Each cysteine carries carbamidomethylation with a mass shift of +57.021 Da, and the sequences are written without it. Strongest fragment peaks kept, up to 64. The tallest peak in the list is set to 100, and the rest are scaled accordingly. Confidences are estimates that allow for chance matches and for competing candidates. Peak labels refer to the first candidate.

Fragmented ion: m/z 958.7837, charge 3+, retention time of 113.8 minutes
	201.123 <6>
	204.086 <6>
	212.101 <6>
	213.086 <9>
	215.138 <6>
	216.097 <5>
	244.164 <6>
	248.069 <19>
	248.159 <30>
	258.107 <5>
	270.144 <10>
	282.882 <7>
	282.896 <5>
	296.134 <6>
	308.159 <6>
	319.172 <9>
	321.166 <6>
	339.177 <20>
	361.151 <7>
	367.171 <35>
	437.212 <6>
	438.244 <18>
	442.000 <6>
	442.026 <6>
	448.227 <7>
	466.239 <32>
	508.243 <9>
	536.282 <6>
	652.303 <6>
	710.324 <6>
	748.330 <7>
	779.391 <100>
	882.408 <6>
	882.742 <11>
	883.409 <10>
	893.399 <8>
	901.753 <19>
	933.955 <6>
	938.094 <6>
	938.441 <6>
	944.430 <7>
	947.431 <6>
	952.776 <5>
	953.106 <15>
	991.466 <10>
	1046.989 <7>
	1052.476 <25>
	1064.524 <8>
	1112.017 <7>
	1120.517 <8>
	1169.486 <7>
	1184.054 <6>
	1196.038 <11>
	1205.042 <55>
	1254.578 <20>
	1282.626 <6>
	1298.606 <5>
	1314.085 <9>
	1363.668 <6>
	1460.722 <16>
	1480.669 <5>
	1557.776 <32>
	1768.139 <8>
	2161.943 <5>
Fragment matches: [(248.159, "y2"), (508.243, "y4"), (893.399, "y7"), (1112.017, "y18++"), (1205.042, "y20++"), (1254.578, "y21++"), (882.408, "y22+++"), (367.171, "b4"), (466.239, "b5"), (652.303, "b7"), (1169.486, "b11"), (933.955, "b17++"), (991.466, "b18++"), (1184.054, "b21++"), (1314.085, "b23++"), (1196.038, "y20-H2O++"), (212.101, "b3-H2O"), (448.227, "b5-H2O"), (1046.989, "b19-NH3++"), (339.177, "a4"), (438.244, "a5"), (952.776, "prec-H2O+++"), (953.106, "prec-NH3+++"), (296.134, "int(TGH)"), (882.742, "y22+++ isotope")]
Ranked matches:
- ATGHVGEMEQEISLLRDDQEQMETK | strong, 90%
Elemental formula: C117H192N34O46S2
Protein's organism: Sparus aurata
Likely also present: SCLPPDALTDVEMTQIK (2+), giving b2 248.069, b3 361.151, y9 1064.524, y12 1363.668, y13 1460.722, y14 1557.776

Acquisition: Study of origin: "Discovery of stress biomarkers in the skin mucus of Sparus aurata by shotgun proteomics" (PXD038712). Source organism: Sparus aurata. Sample conditions: material: skin mucus; treatment: hypoxia. Enzyme used for proteolysis: trypsin. Spectrometer: Q Exactive.